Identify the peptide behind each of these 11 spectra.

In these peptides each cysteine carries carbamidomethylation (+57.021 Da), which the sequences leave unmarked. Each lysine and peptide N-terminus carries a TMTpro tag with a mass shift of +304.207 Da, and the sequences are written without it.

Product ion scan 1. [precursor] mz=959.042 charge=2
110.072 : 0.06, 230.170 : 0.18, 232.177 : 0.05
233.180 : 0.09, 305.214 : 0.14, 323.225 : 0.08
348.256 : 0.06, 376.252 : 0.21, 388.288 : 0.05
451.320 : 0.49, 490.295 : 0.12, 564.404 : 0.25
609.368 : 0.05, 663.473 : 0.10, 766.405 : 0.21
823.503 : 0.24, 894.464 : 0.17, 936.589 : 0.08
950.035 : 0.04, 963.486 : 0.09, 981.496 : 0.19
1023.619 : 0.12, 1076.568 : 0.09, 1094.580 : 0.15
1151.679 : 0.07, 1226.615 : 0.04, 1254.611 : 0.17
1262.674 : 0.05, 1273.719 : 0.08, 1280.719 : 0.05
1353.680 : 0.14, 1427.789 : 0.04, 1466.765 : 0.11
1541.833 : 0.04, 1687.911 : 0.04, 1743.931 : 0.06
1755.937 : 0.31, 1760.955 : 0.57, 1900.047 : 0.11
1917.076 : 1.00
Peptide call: ANFEQSICVLK (confidence 99%)
Backbone bonds with an ion: 10 of 10 | Protein: Lipoyl synthase, mitochondrial (LIAS, A0A9F2KVD5) | Organism: Python bivittatus
Annotation:
mz,ion
305.214,cleaved tag
348.256,a1
376.252,b1
451.320,y1
490.295,b2
564.404,y2
609.368,a3
663.473,y3
766.405,b4
823.503,y4
894.464,b5
936.589,y5
950.035,prec-H2O(2+)
963.486,b6-H2O
981.496,b6
1023.619,y6
1076.568,b7-H2O
1094.580,b7
1151.679,y7
1226.615,a8
1254.611,b8
1280.719,y8
1353.680,b9
1427.789,y9
1466.765,b10
1541.833,y10
1917.076,prec

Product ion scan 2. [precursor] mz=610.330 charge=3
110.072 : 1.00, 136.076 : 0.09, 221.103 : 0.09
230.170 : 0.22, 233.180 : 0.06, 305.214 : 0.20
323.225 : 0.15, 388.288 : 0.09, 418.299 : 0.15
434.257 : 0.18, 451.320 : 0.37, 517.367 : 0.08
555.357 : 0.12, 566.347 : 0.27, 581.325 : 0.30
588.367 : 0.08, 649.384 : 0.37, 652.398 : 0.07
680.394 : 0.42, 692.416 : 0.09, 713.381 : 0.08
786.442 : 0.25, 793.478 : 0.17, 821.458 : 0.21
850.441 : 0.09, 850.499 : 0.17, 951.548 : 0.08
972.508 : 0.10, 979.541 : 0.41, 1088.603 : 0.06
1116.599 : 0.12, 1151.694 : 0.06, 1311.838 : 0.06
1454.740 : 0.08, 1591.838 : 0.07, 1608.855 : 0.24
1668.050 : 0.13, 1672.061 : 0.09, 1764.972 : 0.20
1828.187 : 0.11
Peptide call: EFVLGEHM[Oxidation]DK (confidence 99%)
Backbone bonds with an ion: 9 of 9 | Protein: 3-hydroxyisobutyryl-CoA hydrolase (HIBCH, A0A9F2N7M6) | Organism: Python bivittatus
Annotation:
mz,ion
110.072,imm. H
305.214,cleaved tag
434.257,b1
451.320,y1
566.347,y2
581.325,b2
649.384,y3-CH4SO
652.398,a3
680.394,b3
713.381,y3
786.442,y4-CH4SO
793.478,b4
850.441,y4
850.499,b5
951.548,a6
972.508,y6-CH4SO
979.541,b6
1088.603,a7
1116.599,b7

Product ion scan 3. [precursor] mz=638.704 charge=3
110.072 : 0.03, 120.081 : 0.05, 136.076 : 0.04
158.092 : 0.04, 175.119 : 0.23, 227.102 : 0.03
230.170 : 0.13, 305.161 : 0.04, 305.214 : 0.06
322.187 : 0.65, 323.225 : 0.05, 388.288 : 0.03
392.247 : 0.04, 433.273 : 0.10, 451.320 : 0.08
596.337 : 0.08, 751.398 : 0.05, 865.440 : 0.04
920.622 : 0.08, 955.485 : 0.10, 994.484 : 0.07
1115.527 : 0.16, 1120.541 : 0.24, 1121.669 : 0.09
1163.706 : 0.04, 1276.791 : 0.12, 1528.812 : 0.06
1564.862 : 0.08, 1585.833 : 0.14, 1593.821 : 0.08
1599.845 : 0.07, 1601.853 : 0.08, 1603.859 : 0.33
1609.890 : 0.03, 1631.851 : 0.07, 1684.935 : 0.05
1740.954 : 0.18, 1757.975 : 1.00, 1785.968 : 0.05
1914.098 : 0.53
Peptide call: SMDLNELSLKR (confidence 90%)
Backbone bonds with an ion: 6 of 10 | Protein: Leucine-rich PPR motif-containing protein, mitochondrial (LRPPRC, A0A9F2NB06) | Organism: Python bivittatus
Annotation:
mz,ion
158.092,y1-NH3
175.119,y1
305.214,cleaved tag
392.247,b1
751.398,b4
865.440,b5
920.622,y5
994.484,b6
1163.706,y7
1276.791,y8
1914.098,prec

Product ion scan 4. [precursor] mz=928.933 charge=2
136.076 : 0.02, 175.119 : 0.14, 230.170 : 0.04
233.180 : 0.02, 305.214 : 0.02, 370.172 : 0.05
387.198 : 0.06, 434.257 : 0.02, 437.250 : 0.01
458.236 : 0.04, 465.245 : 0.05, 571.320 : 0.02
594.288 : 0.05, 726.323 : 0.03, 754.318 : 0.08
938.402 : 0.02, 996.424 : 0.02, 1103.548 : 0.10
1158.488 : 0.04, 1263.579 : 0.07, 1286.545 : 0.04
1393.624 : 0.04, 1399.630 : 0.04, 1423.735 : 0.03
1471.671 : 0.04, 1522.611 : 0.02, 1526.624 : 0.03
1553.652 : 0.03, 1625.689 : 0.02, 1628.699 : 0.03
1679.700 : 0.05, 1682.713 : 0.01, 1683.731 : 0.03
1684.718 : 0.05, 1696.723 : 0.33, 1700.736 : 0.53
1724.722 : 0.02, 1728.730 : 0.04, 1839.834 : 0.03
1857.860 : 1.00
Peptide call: CECPSGYQLAPDR (confidence 99%)
Backbone bonds with an ion: 9 of 12 | Protein: Nidogen-2 (NID2, A0A9F2WB29) | Organism: Python bivittatus
Annotation:
mz,ion
136.076,imm. Y
175.119,y1
305.214,cleaved tag
370.172,y3-NH3
387.198,y3
437.250,a1
458.236,y4
465.245,b1
571.320,y5
594.288,b2
726.323,a3
754.318,b3
938.402,b5
1103.548,y10
1158.488,b7
1263.579,y11
1286.545,b8
1399.630,b9

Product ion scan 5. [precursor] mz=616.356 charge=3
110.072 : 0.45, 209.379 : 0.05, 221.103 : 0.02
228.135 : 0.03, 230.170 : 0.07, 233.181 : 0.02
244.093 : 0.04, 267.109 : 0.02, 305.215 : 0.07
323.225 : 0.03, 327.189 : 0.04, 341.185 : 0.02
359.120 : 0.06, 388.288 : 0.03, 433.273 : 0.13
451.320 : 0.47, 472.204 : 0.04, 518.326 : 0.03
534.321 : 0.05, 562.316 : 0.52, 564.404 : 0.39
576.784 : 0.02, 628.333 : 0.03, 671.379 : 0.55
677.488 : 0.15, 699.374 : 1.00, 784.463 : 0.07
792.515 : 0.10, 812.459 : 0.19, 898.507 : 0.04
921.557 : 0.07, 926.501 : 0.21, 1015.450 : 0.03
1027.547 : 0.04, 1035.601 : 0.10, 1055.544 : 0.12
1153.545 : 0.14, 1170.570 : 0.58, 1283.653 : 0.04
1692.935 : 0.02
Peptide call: QEHLNEDIIK (confidence 99%)
Backbone bonds with an ion: 9 of 9 | Protein: E1 ubiquitin-activating enzyme (UBA1, A0A9F5IFX0) | Organism: Python bivittatus
Annotation:
mz,ion
110.072,imm. H
228.135,internal-LN
244.093,internal-NE
267.109,internal-EH
305.215,cleaved tag
341.185,b3-H2O(2+)
359.120,internal-NED
433.273,b1
451.320,y1
472.204,internal-LNED
534.321,a2
562.316,b2
564.404,y2
576.784,b7-H2O(2+)
671.379,a3
677.488,y3
699.374,b3
784.463,a4
792.515,y4
812.459,b4
898.507,a5
921.557,y5
926.501,b5
1027.547,a6
1035.601,y6
1055.544,b6
1153.545,b7-NH3
1170.570,b7
1283.653,b8

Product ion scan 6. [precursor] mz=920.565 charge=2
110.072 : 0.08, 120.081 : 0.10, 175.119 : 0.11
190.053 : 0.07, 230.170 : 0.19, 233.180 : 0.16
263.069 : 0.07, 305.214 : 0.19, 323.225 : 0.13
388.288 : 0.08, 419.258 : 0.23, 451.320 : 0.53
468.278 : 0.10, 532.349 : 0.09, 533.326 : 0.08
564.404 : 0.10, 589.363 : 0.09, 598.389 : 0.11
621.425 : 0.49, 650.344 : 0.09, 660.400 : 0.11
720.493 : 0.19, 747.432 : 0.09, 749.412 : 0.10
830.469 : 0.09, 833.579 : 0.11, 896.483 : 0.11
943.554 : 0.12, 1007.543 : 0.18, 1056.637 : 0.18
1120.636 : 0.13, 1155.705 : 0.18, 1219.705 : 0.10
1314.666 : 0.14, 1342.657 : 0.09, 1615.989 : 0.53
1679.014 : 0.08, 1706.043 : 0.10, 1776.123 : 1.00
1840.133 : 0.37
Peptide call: NLGASM[Oxidation]LLVGLK (confidence 99%)
Backbone bonds with an ion: 9 of 11 | Protein: Small ribosomal subunit protein mS27 (MRPS27, A0A9F2KVJ3) | Organism: Python bivittatus
Annotation:
mz,ion
305.214,cleaved tag
419.258,b1
451.320,y1
564.404,y2
589.363,b3
621.425,y3
660.400,b4
720.493,y4
747.432,b5
830.469,b6-CH4SO
833.579,y5
943.554,b7-CH4SO
1007.543,b7
1056.637,b8-CH4SO
1120.636,b8
1155.705,b9-CH4SO
1219.705,b9
1840.133,prec

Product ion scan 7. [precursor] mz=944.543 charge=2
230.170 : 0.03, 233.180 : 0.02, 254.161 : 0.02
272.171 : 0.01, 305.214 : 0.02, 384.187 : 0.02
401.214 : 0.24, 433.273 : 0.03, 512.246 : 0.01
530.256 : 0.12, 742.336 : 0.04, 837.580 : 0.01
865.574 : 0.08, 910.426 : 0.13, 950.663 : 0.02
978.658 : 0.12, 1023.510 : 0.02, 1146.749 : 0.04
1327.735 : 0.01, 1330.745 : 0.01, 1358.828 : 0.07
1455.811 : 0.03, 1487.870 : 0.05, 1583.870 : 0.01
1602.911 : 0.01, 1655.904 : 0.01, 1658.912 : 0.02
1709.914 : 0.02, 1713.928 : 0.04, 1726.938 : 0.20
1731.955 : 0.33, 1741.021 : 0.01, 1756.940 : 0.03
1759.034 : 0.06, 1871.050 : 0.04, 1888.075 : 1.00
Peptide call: QKIPAPDEPRE (confidence 99%)
Backbone bonds with an ion: 7 of 10 | Protein: Alpha-1,4 glucan phosphorylase (PYGM, A0A9F5J0H7) | Organism: Python bivittatus
Annotation:
mz,ion
305.214,cleaved tag
384.187,y3-NH3
401.214,y3
433.273,b1
512.246,y4-H2O
530.256,y4
742.336,y6
837.580,a2
865.574,b2
910.426,y8
950.663,a3
978.658,b3
1023.510,y9
1146.749,b5
1358.828,b7
1455.811,y10
1487.870,b8
1741.021,b10
1888.075,prec

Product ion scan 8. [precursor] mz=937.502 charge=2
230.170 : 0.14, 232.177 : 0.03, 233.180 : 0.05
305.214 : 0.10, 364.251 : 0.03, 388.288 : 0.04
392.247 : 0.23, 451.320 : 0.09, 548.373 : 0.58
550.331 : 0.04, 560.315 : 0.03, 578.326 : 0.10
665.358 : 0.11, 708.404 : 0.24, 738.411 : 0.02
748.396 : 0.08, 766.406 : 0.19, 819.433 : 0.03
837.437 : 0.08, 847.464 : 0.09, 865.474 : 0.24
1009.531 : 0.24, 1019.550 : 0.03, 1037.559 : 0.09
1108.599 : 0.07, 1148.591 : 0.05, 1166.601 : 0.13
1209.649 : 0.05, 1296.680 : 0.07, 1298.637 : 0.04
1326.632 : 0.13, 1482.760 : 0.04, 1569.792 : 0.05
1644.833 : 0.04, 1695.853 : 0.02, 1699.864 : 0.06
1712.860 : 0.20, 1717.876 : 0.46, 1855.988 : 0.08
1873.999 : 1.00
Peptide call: SWSTVATECPK (confidence 99%)
Backbone bonds with an ion: 9 of 10 | Protein: Titin (TTN, A0A9F5I8Y1) | Organism: Python bivittatus
Annotation:
mz,ion
305.214,cleaved tag
364.251,a1
392.247,b1
451.320,y1
548.373,y2
550.331,a2
560.315,b2-H2O
578.326,b2
665.358,b3
708.404,y3
738.411,a4
748.396,b4-H2O
766.406,b4
819.433,y4-H2O
847.464,b5-H2O
865.474,b5
1009.531,y6
1019.550,b7-H2O
1037.559,b7
1108.599,y7
1148.591,b8-H2O
1166.601,b8
1209.649,y8
1296.680,y9
1298.637,a9
1326.632,b9
1482.760,y10
1873.999,prec

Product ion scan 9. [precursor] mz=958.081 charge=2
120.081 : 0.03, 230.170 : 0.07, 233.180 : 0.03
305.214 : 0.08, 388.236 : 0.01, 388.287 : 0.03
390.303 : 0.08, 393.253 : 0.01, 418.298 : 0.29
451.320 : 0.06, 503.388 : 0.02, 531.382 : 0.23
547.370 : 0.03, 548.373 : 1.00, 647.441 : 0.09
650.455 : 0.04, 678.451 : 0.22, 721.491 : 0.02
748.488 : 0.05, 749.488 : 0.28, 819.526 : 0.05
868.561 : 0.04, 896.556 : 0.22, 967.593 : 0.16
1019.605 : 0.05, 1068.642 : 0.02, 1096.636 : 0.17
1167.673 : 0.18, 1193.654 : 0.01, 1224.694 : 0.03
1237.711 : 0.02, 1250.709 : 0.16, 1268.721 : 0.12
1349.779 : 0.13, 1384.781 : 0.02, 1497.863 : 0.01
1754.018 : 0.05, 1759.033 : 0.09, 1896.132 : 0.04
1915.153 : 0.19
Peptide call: LLFAFAEATVPK (confidence 99%)
Backbone bonds with an ion: 11 of 11 | Protein: Propionyl-CoA carboxylase beta chain, mitochondrial (PCCB, A0A9F2QA25) | Organism: Python bivittatus
Annotation:
mz,ion
120.081,imm. F
305.214,cleaved tag
390.303,a1
418.298,b1
451.320,y1
503.388,a2
531.382,b2
548.373,y2
647.441,y3
650.455,a3
678.451,b3
721.491,a4
748.488,y4
749.488,b4
819.526,y5
868.561,a5
896.556,b5
967.593,b6
1019.605,y7
1068.642,a7
1096.636,b7
1167.673,b8
1237.711,y9
1250.709,b9-H2O
1268.721,b9
1349.779,b10-H2O
1384.781,y10
1497.863,y11
1915.153,prec

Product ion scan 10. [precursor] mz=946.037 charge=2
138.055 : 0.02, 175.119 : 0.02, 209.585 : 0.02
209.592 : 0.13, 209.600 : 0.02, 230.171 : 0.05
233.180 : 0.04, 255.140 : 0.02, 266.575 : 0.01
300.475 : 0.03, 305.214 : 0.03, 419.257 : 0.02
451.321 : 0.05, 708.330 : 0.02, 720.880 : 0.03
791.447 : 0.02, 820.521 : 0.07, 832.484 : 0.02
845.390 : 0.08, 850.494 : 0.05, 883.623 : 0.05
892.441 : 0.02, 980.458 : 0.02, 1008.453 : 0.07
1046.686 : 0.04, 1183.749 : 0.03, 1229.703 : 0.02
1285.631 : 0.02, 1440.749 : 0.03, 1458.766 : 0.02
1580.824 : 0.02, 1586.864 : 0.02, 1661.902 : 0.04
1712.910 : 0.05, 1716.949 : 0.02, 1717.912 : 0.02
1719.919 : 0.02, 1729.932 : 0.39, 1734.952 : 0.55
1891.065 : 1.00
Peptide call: NCEHYKK (confidence 90%)
Backbone bonds with an ion: 5 of 6 | Protein: Serum albumin B-like (LOC112542815, A0A9F5J8J5) | Organism: Python bivittatus
Annotation:
mz,ion
305.214,cleaved tag
419.257,b1
451.321,y1
708.330,b3
720.880,b6(2+)
845.390,b4
883.623,y2
980.458,a5
1008.453,b5
1046.686,y3
1183.749,y4
1440.749,b6
1891.065,prec

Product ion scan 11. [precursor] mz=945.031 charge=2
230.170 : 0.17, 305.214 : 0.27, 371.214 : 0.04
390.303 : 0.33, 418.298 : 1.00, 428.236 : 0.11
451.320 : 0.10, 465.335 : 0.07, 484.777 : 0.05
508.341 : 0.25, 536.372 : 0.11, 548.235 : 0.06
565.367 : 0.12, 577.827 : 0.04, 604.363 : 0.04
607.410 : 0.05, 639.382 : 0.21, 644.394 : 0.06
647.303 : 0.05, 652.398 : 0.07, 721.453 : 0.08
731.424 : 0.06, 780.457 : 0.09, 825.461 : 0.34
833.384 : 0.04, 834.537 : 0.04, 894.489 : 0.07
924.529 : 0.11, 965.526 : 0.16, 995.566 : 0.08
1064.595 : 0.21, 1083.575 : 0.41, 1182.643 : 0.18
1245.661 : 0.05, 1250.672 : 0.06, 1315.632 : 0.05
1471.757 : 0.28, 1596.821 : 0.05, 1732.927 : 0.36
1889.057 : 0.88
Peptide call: LPESYAVWMGK (confidence 99%)
Backbone bonds with an ion: 9 of 10 | Protein: Xaa-Pro dipeptidase (PEPD, A0A9F2W7T5) | Organism: Python bivittatus
Annotation:
mz,ion
305.214,cleaved tag
390.303,a1
418.298,b1
451.320,y1
508.341,y2
548.235,internal-PESYA
639.382,y3
644.394,b3
647.303,internal-PESYAV
731.424,b4
825.461,y4
894.489,b5
924.529,y5
965.526,b6
995.566,y6
1064.595,b7
1245.661,y8
1250.672,b8
1471.757,y10
1889.057,prec

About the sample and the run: The sample material stems from Python bivittatus. The protease used was trypsin. MS instrument: Q Exactive HF-X. Processing: isotope clusters collapsed and converted to charge 1; other peaks left as measured.